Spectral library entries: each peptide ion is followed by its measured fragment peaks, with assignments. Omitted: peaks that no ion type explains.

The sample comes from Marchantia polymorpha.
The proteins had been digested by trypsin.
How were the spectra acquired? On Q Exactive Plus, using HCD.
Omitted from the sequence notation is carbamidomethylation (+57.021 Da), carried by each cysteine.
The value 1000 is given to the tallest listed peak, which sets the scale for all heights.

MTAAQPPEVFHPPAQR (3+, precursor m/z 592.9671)
101.071 [112] imm Q
102.055 [42] imm E
104.053 [89] imm M
110.071 [120] imm H
120.081 [115] imm F
143.081 [77] int AA
145.097 [44] int TA-28
173.092 [55] int TA
175.118 [83] y1
199.107 [46] int PE-28
205.100 [94] a2
215.084 [89] b2-18
227.102 [76] int PE
233.095 [80] b2
244.128 [49] int TAA
286.120 [151] b3-18
304.132 [86] b3
375.167 [45] b4
568.318 [300] y5
589.307 [189] y10^2
637.833 [1000] y11^2
692.865 [59] y12-18^2
693.352 [116] y12-17^2
705.379 [74] y6
707.351 [69] int PPEVFH
852.443 [71] y7
1177.601 [64] y10
1274.662 [67] y11
Estimated confidence: 0.99